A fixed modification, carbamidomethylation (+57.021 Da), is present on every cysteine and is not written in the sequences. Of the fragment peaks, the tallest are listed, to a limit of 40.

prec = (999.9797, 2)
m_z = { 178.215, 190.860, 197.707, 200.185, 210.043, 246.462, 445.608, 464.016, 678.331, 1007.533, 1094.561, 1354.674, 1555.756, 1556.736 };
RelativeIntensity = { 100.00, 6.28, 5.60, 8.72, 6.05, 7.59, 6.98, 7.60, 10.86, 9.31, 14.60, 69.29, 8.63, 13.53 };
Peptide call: DGSLASNPYSGDLTK[GG]FGR, probability 0.60
Assigned peaks: y8 = 1007.533 | y9 +S = 1094.561 | y11 +PY = 1354.674 | y13 +SN = 1555.756

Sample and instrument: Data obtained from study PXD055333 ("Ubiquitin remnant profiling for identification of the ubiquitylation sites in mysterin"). The sample under study is from Homo sapiens. Sample conditions: strain: HEK293T; material: cells; genotype: mysterin wild type overexpression; extract: K-ε-GG ubiquitin remnant peptide enrichment. Proteins were cut into peptides with trypsin. Acquisition details: instrument Orbitrap Fusion Lumos, fragmentation HCD.